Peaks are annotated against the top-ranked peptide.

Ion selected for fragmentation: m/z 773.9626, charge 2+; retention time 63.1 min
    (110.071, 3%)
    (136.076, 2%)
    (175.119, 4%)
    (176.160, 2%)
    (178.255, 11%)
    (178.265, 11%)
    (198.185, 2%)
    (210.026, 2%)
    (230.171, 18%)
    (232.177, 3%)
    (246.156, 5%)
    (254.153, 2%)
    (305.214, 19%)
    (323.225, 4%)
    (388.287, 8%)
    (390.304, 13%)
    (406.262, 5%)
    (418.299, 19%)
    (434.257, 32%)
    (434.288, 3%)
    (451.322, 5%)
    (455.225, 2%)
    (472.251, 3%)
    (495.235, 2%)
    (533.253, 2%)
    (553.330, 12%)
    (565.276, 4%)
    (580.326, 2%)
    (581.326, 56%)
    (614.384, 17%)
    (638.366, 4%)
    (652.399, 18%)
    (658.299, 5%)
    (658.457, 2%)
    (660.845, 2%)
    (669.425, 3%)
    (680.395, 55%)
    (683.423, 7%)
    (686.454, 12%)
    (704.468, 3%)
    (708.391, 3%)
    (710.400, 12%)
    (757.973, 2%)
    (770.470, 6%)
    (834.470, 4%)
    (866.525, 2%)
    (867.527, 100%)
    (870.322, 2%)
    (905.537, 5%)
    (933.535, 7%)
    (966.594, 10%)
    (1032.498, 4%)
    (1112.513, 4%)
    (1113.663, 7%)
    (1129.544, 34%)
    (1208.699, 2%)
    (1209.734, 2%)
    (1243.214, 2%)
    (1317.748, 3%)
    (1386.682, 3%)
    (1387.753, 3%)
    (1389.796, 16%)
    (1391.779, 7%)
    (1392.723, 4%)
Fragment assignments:
614.384,y2
770.470,y4
867.527,y5
966.594,y6
1113.663,y7
434.257,b1
581.326,b2
680.395,b3
834.470,b5
933.535,b6
683.423,b7(2+)
406.262,a1
553.330,a2
652.399,a3
905.537,a6
686.454,int(PGVK[+304.2071])
136.076,immonium Y
305.214,tag ion
Proposed peptide: [+304.2071]-EFVPGVK[+304.2071]Y (99%)
Elemental formula: C62[13C]14H117N11[15N]4O18 | Monoisotopic mass: 1545.9052 Da | Error: +3.5 ppm | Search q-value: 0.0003 | Observed mass: 1545.911 Da | Residues whose order the peaks leave open: none

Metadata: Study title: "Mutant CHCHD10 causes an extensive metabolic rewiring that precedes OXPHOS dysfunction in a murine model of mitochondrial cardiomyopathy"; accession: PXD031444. Species sampled: Mus musculus. Sample details: material: heart. Digestion protease: trypsin. Run on Orbitrap Fusion Lumos, fragmented with HCD.